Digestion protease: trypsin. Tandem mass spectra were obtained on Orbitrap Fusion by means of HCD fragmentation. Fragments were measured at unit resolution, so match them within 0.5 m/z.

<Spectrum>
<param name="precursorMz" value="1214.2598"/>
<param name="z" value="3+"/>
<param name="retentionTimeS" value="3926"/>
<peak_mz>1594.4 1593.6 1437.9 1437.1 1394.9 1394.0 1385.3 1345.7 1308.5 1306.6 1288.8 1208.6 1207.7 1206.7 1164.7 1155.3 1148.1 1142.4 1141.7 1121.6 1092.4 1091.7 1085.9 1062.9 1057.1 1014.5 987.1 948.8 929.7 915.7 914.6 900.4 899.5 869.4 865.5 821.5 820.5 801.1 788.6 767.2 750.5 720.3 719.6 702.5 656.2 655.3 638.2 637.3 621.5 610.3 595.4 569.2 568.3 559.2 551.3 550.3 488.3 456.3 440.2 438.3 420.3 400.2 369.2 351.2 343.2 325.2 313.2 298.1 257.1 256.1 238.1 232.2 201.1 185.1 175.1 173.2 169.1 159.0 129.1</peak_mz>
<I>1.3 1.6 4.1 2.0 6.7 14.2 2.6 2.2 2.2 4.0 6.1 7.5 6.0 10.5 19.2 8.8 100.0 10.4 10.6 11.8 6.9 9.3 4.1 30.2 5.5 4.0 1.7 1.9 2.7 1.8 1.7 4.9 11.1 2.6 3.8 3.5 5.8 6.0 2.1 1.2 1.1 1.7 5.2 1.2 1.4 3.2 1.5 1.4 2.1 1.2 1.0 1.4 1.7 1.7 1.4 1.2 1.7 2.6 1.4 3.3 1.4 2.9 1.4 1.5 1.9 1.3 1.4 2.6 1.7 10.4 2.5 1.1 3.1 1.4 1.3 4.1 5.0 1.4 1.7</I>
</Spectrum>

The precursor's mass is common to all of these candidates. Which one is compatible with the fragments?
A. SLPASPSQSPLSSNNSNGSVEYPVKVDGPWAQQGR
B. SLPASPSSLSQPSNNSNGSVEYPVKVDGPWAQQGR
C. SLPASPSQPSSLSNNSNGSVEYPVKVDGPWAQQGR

Final answer: A, SLPASPSQSPLSSNNSNGSVEYPVKVDGPWAQQGR.

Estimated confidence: 0.99
Explained peaks: 899.5 = y8+, 1014.5 = y9+, 621.5 = y11++, 1437.9 = y13+, 801.1 = y14++, 865.5 = y15++, 1288.8 = y24++, 1394.0 = y26++, 929.7 = y26+++, 1062.9 = y30+++, 1091.7 = y31+++, 201.1 = b2+, 298.1 = b3+, 456.3 = b5+, 1141.7 = y33-H2O+++, 438.3 = b5-H2O+, 173.2 = a2+, 900.4 = y8+ isotope